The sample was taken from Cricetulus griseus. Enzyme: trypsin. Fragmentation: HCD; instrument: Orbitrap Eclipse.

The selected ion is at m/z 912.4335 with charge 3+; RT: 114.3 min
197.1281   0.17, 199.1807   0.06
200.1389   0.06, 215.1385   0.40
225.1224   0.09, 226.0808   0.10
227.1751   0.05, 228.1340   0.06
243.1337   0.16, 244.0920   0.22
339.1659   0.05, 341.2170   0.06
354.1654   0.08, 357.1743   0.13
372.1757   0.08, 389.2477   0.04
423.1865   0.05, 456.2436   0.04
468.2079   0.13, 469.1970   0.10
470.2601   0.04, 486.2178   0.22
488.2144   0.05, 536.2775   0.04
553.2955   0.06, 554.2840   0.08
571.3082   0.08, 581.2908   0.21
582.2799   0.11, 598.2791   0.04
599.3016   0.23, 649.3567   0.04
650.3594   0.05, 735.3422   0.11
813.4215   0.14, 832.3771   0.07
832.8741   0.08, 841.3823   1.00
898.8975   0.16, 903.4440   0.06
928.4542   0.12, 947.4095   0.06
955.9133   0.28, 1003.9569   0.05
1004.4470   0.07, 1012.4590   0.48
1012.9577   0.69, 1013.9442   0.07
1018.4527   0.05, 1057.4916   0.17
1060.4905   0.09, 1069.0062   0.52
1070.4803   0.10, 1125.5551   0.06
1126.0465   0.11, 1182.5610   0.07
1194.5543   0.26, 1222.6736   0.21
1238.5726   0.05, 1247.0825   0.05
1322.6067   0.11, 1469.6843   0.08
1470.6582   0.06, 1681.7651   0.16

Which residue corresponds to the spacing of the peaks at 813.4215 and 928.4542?
A gap of 115.0327 fits aspartate (D), residue mass 115.0269.

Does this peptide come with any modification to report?
Nope.

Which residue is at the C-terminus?
The residue is arginine (R).

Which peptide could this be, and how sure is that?
EIENIILNDPDFQHEDYNFLTR
Probability: 99%

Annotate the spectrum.
internal II-CO: 199.1807
internal NI-CO: 200.1389
a2+: 215.1385
b2-H2O+: 225.1224
internal EN-H2O: 226.0808
internal II: 227.1751
internal NI: 228.1340
b2+: 243.1337
internal EN: 244.0920
internal IEN-H2O: 339.1659
internal NII: 341.2170
b3-H2O+: 354.1654
internal IEN: 357.1743
b3+: 372.1757
y3+: 389.2477
internal ILND: 456.2436
b4-H2O+: 468.2079
b4-NH3+: 469.1970
internal IENI: 470.2601
b4+: 486.2178
internal PDFQ: 488.2144
a5+: 571.3082
b5-H2O+: 581.2908
b5-NH3+: 582.2799
b5+: 599.3016
y5+: 650.3594
y11++: 735.3422
y6+: 813.4215
y13-H2O++: 832.3771
y13-NH3++: 832.8741
y13++: 841.3823
y14++: 898.8975
y7+: 928.4542
y15-NH3++: 947.4095
y15++: 955.9133
y16-NH3++: 1003.9569
y16++: 1012.4590
y16++ iso1: 1012.9577
y8+: 1057.4916
y17-NH3++: 1060.4905
y17++: 1069.0062
y18++: 1125.5551
y19++: 1182.5610
y9+: 1194.5543
y20-NH3++: 1238.5726
y20++: 1247.0825
y10+: 1322.6067
y11+: 1469.6843
y13+: 1681.7651

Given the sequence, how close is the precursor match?
The computed m/z is 912.4364; the error is therefore -3.2 ppm.

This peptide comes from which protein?
Acyl-coenzyme A oxidase (Acox1, A0A8C2MAW5), residues 35 to 56.

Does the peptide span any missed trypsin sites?
None were missed.